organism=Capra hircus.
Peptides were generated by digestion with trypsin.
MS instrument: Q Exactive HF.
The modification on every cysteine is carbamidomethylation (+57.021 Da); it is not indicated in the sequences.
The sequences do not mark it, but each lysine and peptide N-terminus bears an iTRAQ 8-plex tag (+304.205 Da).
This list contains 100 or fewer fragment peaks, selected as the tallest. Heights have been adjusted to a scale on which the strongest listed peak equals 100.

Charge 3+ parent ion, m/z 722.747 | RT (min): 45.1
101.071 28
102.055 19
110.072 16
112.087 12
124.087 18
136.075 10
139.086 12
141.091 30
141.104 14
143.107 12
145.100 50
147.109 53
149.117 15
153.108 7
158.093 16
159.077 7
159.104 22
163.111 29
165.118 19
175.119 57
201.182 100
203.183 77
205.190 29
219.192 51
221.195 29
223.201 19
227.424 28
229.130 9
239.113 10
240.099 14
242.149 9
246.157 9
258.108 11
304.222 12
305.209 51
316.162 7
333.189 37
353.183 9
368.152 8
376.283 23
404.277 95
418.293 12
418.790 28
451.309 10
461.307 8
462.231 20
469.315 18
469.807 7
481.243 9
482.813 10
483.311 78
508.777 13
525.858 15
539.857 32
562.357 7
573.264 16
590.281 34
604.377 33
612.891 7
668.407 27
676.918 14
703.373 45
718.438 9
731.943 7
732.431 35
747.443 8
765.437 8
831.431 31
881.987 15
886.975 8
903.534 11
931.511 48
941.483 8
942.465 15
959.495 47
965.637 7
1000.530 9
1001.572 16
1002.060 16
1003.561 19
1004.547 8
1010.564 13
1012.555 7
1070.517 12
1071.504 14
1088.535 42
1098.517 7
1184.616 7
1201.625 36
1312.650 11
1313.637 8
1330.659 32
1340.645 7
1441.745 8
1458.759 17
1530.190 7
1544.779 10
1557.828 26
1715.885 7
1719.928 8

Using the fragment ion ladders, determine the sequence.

Precursor neutral mass is 2165.219 Da (m/z 722.747, charge state 3+).

The y-ion series, read from the C-terminus, with a start of 19.018 (water plus a proton):
y1 175.119: +156.101 = R
y2 246.157: +71.038 = A
y3 333.189: +87.032 = S
y4 462.231: +129.042 = E
y5 590.281: +128.050 = Q
y6 703.373: +113.092 = L/I
y7 831.431: +128.058 = Q
y8 959.495: +128.064 = Q
y9 1088.535: +129.040 = E
y10 1201.625: +113.090 = L/I
y11 1330.659: +129.034 = E
Last y ion to MH+: 835.57 = a mass that would fit K(+304.21) + V, after taking off the terminal +304.21

The b-ion series, read from the N-terminus, with a start of 1.007 (one proton):
b1 404.277: +403.270 = V with the terminal +304.21
b3 965.637: +561.360 = a mass that would fit E + K(+304.21)

b 404.277 plus y 1330.659 differs from the neutral mass plus two protons by 432.30 = K(+304.21)

VKELEQQLQESAR, calculated mass 2165.227 Da, is the peptide that was matched. The ladders do not distinguish L from I.

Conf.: very strong
Marked peaks:
imm(Q): 101.071
imm(E): 102.055
imm(R-NH3): 112.087
y(1)-NH3: 158.093
internal SA: 159.077
y(1): 175.119
y(2)-NH3: 229.130
internal EQ-H2O: 240.099
internal QL: 242.149
y(2): 246.157
internal EQ: 258.108
y(3)-NH3: 316.162
y(3): 333.189
a(1): 376.283
b(1): 404.277
b(2)++: 418.790
y(4): 462.231
b(3)++: 483.311
b(4)++: 539.857
y(5)-NH3: 573.264
y(5): 590.281
b(5)++: 604.377
b(6)++: 668.407
y(6): 703.373
b(7)++: 732.431
y(7): 831.431
y(12)++: 881.987
y(8)-H2O: 941.483
y(8)-NH3: 942.465
y(8): 959.495
b(3): 965.637
y(9)-H2O: 1070.517
y(9)-NH3: 1071.504
y(9): 1088.535
y(10): 1201.625
y(11)-H2O: 1312.650
y(11)-NH3: 1313.637
y(11): 1330.659